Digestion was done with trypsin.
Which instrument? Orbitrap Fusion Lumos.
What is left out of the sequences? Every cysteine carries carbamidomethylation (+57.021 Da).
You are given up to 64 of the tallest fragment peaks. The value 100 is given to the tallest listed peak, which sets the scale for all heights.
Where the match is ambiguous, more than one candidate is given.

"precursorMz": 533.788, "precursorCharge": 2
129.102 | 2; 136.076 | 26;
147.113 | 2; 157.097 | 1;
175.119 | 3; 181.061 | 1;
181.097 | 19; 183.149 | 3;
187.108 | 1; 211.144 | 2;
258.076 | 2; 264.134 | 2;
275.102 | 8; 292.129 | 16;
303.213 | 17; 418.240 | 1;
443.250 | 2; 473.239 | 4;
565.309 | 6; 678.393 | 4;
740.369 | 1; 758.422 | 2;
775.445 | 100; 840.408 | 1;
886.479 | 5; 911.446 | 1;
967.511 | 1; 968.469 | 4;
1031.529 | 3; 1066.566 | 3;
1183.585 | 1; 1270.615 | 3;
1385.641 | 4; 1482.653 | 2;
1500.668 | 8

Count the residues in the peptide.
A total of 8 residues.

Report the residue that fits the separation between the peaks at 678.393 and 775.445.
The residue matching the gap of 97.052 is proline (P), residue mass 97.053.

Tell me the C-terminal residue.
R, that is, arginine.

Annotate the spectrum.
136.076,imm. Y
175.119,y1
183.149,internal-PL-28
211.144,internal-PL
264.134,a2
275.102,b2-17
292.129,b2
565.309,y4
678.393,y5
758.422,y6-17
775.445,y6
886.479,y7-17
1066.566,prec

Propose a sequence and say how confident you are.
YQPLQYVR (0.99)